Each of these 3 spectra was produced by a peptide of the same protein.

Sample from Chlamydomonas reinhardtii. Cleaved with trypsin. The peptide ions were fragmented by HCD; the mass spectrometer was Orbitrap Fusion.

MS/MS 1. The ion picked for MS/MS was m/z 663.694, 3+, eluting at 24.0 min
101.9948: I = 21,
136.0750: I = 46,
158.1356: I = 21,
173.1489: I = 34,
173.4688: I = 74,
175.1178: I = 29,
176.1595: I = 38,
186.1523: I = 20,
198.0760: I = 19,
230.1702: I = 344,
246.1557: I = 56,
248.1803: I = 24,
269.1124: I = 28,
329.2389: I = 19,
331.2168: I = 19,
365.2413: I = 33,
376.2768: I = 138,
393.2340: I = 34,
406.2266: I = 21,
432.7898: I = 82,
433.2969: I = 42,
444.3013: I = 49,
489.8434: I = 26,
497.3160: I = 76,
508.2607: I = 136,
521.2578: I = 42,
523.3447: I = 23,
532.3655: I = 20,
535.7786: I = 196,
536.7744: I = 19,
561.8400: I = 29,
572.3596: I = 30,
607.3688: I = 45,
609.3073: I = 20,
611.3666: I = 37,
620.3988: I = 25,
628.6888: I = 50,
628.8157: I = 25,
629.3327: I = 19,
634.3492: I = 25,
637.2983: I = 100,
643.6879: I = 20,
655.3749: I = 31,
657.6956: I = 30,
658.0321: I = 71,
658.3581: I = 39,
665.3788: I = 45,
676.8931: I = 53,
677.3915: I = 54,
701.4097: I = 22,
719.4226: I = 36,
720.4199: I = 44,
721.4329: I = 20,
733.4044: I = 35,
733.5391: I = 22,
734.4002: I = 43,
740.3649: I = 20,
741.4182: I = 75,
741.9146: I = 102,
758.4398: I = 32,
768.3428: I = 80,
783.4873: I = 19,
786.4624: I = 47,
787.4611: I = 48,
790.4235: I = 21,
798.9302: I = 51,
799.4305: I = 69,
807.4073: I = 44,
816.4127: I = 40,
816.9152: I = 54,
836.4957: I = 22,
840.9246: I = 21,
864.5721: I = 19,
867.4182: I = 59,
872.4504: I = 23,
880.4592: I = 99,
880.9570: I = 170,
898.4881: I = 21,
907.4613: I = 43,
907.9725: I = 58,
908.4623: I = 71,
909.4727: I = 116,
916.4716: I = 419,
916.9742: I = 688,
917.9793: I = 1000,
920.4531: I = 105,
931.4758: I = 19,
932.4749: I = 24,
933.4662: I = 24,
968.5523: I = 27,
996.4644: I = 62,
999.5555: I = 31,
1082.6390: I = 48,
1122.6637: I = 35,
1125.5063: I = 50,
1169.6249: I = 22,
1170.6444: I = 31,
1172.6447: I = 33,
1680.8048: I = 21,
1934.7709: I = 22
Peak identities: 376.28: y1, 733.54: y2, 864.57: y3, 432.79: y3^2+, 497.32: y4^2+, 1122.66: y5, 561.84: y5^2+, 611.37: y6^2+, 676.89: y7^2+, 741.42: y8^2+, 798.93: y9^2+, 393.23: b1, 508.26: b2, 637.30: b3, 768.34: b4, 867.42: b5, 996.46: b6, 1125.51: b7, 807.41: b9^2+, 790.42: y9-17^2+, 365.24: a1, 609.31: a3, 657.70: precursor-18^3+, 658.03: precursor-17^3+, 136.08: imm Y, 230.17: tag ion, 677.39: y7^2+ iso1, 741.91: y8^2+ iso1, 799.43: y9^2+ iso1
Plausible peptides:
#1 (tmt)-YDEMVEEMK(tmt)K(tmt), probability 0.99

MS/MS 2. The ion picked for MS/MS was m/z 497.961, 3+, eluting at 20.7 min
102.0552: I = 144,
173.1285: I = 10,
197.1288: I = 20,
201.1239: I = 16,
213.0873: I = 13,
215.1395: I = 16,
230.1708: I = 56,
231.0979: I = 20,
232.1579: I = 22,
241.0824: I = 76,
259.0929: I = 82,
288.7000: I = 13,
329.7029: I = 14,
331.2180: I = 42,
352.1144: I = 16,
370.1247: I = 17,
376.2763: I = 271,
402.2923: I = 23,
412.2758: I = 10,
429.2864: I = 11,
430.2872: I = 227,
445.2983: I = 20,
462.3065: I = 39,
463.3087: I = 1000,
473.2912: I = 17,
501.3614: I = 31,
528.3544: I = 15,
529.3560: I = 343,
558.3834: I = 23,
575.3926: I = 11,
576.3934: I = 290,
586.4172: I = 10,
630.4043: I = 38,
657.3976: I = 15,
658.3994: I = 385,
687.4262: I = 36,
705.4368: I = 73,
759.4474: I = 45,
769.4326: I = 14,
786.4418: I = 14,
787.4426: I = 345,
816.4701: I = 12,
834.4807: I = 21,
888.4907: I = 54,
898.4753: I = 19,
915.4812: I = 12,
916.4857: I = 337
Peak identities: 376.28: y1, 463.31: y2, 232.16: y2^2+, 576.39: y3, 288.70: y3^2+, 705.44: y4, 834.48: y5, 331.22: b1, 430.29: b2, 529.36: b3, 658.40: b4, 787.44: b5, 916.49: b6, 445.30: y2-18, 558.38: y3-18, 687.43: y4-18, 816.47: y5-18, 412.28: b2-18, 769.43: b5-18, 898.48: b6-18, 402.29: a2, 501.36: a3, 630.40: a4, 759.45: a5, 888.49: a6, 173.13: int LS-28, 201.12: int LS, 231.10: int EE-28, 241.08: int EE-18, 259.09: int EE, 102.06: imm E, 230.17: tag ion
Plausible peptides:
#1 (tmt)-TVVEEELSK(tmt), probability 0.99

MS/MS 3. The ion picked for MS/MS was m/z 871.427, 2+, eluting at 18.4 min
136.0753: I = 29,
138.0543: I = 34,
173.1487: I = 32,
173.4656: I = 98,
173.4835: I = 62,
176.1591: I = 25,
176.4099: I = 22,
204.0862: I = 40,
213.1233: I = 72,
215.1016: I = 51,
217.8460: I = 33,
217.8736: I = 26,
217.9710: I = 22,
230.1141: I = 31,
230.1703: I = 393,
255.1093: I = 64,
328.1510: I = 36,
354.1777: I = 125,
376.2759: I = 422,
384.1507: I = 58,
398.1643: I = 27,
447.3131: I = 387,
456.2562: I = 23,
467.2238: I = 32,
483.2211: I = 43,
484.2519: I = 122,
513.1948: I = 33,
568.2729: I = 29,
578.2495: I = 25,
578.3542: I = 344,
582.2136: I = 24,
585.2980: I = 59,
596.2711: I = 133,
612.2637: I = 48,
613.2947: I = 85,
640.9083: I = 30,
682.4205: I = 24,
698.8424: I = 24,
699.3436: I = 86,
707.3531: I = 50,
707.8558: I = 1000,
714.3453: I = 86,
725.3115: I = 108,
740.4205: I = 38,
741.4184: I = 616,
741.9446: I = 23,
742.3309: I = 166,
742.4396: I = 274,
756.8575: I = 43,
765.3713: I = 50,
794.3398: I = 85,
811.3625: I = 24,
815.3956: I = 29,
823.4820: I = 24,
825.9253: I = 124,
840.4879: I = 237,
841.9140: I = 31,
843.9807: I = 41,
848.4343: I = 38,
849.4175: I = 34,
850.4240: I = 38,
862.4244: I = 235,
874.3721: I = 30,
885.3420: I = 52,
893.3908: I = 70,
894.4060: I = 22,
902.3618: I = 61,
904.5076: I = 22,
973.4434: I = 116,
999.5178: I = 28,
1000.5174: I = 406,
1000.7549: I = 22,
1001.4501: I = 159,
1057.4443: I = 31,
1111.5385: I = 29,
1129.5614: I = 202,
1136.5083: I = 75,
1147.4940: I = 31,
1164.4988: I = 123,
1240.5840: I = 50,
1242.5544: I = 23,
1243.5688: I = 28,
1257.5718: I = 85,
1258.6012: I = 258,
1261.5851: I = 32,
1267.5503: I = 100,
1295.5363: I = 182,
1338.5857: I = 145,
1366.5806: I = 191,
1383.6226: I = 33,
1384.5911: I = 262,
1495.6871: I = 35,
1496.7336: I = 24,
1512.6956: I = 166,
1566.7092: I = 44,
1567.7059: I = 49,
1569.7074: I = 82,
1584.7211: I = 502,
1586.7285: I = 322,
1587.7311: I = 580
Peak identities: 376.28: y1, 447.31: y2, 578.35: y3, 741.42: y4, 840.49: y5, 1000.52: y6, 1129.56: y7, 1258.60: y8, 707.86: y9^2+, 765.37: y10^2+, 213.12: b2, 328.15: b3, 484.25: b4, 613.29: b5, 742.33: b6, 902.36: b7, 1164.50: b9, 1295.54: b10, 1366.58: b11, 1240.58: y8-18, 699.34: y9-17^2+, 1512.70: y10-17, 756.86: y10-17^2+, 467.22: b4-17, 596.27: b5-17, 725.31: b6-17, 885.34: b7-17, 456.26: a4, 585.30: a5, 714.35: a6, 874.37: a7, 1136.51: a9, 1267.55: a10, 1338.59: a11, 862.42: precursor-18^2+, 215.10: int VD, 136.08: imm Y, 230.17: tag ion
Plausible peptides:
#1 (ac)-AVDREEC(cam)VYMAK(tmt), probability 0.99

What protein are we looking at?
14-3-3-like protein (P52908).

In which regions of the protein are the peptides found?
AVDREECVYMAK (2-13), YDEMVEEMKK (21-30), TVVEEELSK (90-98).

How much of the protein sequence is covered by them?
31/259 residues (12%).